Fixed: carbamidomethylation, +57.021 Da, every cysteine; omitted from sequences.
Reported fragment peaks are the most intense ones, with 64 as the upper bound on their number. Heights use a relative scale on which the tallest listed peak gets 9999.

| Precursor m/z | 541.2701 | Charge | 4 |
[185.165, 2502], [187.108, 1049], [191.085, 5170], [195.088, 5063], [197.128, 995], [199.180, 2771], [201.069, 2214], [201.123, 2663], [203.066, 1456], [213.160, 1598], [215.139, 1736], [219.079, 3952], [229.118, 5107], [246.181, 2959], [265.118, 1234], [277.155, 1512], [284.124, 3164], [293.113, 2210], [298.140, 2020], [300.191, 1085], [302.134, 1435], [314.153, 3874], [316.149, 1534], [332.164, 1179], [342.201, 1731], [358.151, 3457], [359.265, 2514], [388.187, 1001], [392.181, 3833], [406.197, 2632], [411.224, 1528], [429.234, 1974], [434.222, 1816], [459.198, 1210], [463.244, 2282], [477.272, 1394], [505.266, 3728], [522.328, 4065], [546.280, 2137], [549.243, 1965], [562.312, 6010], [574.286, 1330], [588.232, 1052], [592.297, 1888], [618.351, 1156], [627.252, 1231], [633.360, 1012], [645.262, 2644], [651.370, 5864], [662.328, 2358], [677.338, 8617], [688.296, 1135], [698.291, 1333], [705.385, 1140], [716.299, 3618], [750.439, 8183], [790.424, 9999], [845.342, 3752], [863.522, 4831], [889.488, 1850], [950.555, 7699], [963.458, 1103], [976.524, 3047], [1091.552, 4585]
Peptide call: GHYTEGAELIDSVLDVCRK - very high, 99%
PTMs: only the fixed ones
Error: +1.8 ppm
Cleavages seen: 13 of 18
Observed mass: 2161.051 Da
Peaks accounted for:
790.424	y6
677.338	y5
562.312	y4
195.088	b2
1091.552	y9
845.342	b8
716.299	b7
358.151	b3
284.124	int(DSV-H2O)
976.524	y8
645.262	b6
463.244	y3
546.280	y9++
298.140	int(IDS-H2O)
429.234	int(LIDS)
889.488	y7
342.201	int(LID)
316.149	int(IDS)
302.134	int(DSV)
698.291	b7-H2O
627.252	b6-H2O
459.198	b4
300.191	int(SVL)

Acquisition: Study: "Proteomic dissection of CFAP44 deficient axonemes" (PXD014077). The analysed material came from Leishmania mexicana MHOM/GT/2001/U1103. The sample: strain: MHOM/GT/2001/U1103 Cas9 T7; material: flagellar skeletons (axonemes) of promastigotes; genotype: parental (Cas9 T7); extract: detergent- and salt-insoluble flagellar skeleton fraction. Proteins were digested with trypsin. Instrument: Q Exactive, HCD.